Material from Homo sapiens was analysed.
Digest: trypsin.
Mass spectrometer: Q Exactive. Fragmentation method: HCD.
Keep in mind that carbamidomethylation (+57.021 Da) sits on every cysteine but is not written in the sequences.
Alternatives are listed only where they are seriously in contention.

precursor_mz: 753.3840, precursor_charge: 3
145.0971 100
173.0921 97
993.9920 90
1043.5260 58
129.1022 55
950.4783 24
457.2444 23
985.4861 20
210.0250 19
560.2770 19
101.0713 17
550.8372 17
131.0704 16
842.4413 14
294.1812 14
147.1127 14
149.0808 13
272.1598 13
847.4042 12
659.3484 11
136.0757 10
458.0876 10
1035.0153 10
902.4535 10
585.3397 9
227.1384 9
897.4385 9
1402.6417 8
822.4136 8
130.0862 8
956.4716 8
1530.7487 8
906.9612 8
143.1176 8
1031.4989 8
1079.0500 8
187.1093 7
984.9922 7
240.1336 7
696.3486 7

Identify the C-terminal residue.
K (lysine).

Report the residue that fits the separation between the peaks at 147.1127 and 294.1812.
It works out to 147.0685, which fits phenylalanine (F) (residue mass 147.0684).

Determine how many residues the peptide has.
It contains 19 residues.

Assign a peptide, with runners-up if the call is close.
TAVSSELRTEVEENQKYFK [99%]

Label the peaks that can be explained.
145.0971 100 [a2+]
173.0921 97 [b2+]
993.9920 90 [y16++]
1043.5260 58 [y17++]
129.1022 55 [y1-H2O+]
950.4783 24 [y15++]
457.2444 23 [y3+]
985.4861 20 [y16-NH3++]
210.0250 19 [none]
560.2770 19 [none]
101.0713 17 [Imm-Q]
550.8372 17 [none]
131.0704 16 [none]
842.4413 14 [y13++]
294.1812 14 [y2+]
147.1127 14 [y1+]
149.0808 13 [none]
272.1598 13 [b3+]
847.4042 12 [none]
659.3484 11 [none]
136.0757 10 [Imm-Y]
458.0876 10 [none]
1035.0153 10 [y17-NH3++]
902.4535 10 [none]
585.3397 9 [y4+]
227.1384 9 [none]
897.4385 9 [none]
1402.6417 8 [none]
822.4136 8 [none]
130.0862 8 [y1-NH3+]
956.4716 8 [none]
1530.7487 8 [none]
906.9612 8 [y14++]
143.1176 8 [none]
1031.4989 8 [none]
1079.0500 8 [y18++]
187.1093 7 [internal VS]
984.9922 7 [y16-H2O++]
240.1336 7 [none]
696.3486 7 [none]

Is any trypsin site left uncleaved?
The missed-cleavage count is 2, with no cut after R8 and K16.

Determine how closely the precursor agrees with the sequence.
Referenced to the computed m/z of 753.3815, the error is +3.3 ppm.